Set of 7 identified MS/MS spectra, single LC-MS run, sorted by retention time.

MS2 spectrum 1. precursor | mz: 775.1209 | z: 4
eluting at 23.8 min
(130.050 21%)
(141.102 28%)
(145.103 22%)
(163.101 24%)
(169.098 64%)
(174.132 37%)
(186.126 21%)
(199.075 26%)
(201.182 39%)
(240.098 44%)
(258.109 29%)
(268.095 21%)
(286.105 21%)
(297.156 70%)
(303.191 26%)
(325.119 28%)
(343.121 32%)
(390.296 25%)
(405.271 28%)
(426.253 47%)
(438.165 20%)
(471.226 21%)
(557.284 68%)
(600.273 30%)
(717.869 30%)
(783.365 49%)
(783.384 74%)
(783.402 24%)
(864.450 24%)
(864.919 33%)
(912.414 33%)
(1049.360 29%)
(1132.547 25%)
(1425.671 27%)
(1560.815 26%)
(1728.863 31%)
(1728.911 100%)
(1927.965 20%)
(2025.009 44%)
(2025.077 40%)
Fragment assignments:
426.25	y4
557.28	y5
783.38	y7
912.41	y8
1560.82	y11
1728.91	y13
1927.97	y15
2025.01	y16
130.05	b1
600.27	b7
199.08	b2-18
286.11	b3-18
343.12	b4-18
240.10	int. AEG-18
258.11	int. AEG
297.16	int. PAQ
Candidates, best first:
1) (ac)-SSSGPAAEGEGTPAQPASEK(itraq8)EPEMPGPR | strong, 90%

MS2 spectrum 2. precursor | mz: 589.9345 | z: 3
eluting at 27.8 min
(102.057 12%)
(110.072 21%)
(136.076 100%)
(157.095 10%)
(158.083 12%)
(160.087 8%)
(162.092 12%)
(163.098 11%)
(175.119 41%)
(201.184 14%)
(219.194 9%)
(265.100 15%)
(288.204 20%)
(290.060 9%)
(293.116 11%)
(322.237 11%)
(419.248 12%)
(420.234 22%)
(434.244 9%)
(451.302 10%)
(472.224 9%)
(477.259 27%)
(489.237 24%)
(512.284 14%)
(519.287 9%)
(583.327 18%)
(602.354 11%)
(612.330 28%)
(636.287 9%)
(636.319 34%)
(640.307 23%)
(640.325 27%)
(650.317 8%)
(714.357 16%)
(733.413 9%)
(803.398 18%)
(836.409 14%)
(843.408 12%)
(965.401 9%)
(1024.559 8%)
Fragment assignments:
175.12	y1
489.24	y4
636.32	y5
420.23	b1
477.26	b2
640.33	b3
803.40	b4
472.22	y4-17
612.33	a3
136.08	imm. Y
Candidates, best first:
1) (itraq8)-DGYYEAEFGQER | strong, 90%

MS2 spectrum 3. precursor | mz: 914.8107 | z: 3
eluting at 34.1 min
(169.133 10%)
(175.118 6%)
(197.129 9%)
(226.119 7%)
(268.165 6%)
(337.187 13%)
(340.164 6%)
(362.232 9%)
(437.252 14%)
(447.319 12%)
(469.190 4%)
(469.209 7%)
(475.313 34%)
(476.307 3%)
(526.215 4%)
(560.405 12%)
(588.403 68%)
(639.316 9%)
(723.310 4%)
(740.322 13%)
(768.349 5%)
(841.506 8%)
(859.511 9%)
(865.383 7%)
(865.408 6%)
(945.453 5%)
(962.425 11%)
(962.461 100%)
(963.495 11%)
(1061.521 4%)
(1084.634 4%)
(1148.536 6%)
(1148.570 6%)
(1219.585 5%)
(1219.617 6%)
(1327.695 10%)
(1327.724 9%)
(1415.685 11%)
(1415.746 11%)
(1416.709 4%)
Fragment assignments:
175.12	y1
437.25	y3
639.32	y5
768.35	y6
865.41	y7
962.46	y8
1061.52	y9
1148.57	y10
1219.59	y11
362.23	b1
475.31	b2
588.40	b3
859.51	b6
1084.63	b8
1327.72	b10
841.51	b6-18
447.32	a2
560.41	a3
169.13	int. PV-28
197.13	int. PV
226.12	int. PQ
268.17	int. PVA
340.16	int. PQN
526.22	int. PPESD
Candidates, best first:
1) (itraq8)-GLIPSSPQNEPVASVPPESDVYR | very strong, 99%

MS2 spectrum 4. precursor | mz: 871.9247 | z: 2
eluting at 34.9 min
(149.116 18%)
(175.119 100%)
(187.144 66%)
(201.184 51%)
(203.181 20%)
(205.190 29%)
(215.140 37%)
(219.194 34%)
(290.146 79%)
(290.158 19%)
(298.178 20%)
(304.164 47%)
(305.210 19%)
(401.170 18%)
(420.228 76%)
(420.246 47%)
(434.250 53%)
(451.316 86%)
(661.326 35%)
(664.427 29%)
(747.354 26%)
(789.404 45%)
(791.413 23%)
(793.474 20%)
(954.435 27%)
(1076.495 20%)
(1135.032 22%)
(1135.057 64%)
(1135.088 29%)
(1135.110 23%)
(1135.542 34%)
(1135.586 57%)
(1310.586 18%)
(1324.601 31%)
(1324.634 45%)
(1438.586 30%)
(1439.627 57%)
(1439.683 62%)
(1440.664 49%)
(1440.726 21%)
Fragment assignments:
175.12	y1
290.15	y2
789.40	y7
434.25	b1
954.44	b5
305.21	whole tag
Candidates, best first:
1) (itraq8)-EFEEDLTGIDDR | strong, 90%

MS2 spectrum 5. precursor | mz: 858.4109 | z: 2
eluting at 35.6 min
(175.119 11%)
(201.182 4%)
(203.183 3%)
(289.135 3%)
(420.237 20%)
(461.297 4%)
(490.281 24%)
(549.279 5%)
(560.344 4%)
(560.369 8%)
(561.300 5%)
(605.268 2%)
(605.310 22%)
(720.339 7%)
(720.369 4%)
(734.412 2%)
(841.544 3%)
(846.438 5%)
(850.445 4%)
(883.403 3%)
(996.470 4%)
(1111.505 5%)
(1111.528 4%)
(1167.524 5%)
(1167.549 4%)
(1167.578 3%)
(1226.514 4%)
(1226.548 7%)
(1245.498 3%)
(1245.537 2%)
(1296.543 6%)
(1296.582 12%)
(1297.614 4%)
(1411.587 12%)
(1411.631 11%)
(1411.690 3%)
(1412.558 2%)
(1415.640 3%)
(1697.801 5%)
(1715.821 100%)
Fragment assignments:
175.12	y1
490.28	y4
605.31	y5
996.47	y8
1167.55	y10
1296.58	y11
420.24	b1
549.28	b2
720.34	b4
883.40	b5
1111.53	b7
1226.55	b8
289.14	y2-17
1715.82	p
Candidates, best first:
1) (itraq8)-DEGNYLDDALMR | very strong, 99%

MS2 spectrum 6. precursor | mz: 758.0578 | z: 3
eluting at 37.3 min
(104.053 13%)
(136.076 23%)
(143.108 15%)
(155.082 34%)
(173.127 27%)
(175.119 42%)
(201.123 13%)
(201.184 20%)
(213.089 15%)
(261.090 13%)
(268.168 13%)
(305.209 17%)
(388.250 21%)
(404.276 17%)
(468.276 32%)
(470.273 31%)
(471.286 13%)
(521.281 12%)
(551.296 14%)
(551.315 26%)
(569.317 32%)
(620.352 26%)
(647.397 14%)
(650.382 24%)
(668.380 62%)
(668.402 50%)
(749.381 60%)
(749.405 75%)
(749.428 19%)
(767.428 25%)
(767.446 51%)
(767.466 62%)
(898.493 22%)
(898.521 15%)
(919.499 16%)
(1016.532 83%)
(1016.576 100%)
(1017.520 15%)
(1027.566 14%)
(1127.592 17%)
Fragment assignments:
175.12	y1
749.41	y6
919.50	y8
468.28	b1
569.32	b2
668.40	b3
767.47	b4
898.49	b5
1127.59	y10-17
551.32	b2-18
650.38	b3-18
268.17	int. PGL
104.05	imm. M
136.08	imm. Y
Candidates, best first:
1) (itraq8)-YTVVMETQPGLPYSQVR | strong, 90%

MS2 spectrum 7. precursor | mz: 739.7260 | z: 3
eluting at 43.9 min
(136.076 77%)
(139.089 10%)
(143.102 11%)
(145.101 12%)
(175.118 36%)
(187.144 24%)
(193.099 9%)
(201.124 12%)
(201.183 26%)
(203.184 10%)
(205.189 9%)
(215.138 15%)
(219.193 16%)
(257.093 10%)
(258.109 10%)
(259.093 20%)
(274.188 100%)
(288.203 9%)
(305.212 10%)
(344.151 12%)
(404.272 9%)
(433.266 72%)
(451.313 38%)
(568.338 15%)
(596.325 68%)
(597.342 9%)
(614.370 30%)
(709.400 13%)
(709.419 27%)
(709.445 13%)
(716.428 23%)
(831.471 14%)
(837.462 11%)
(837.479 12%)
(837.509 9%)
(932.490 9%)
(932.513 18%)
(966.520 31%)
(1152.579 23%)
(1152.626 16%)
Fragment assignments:
175.12	y1
274.19	y2
716.43	y6
831.47	y7
932.51	y8
1152.58	y10
433.27	b1
596.33	b2
709.42	b3
837.48	b4
966.52	b5
568.34	a2
187.14	int. TI-28
215.14	int. TI
258.11	int. QE
136.08	imm. Y
305.21	whole tag
Candidates, best first:
1) (itraq8)-QYLQEVGYTDTILDVR | very strong, 99%

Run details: Material from Felis catus was analysed. Sample conditions: time: 7 days post-infection. Proteins were cut into peptides with trypsin. The measurements were made on TripleTOF 5600.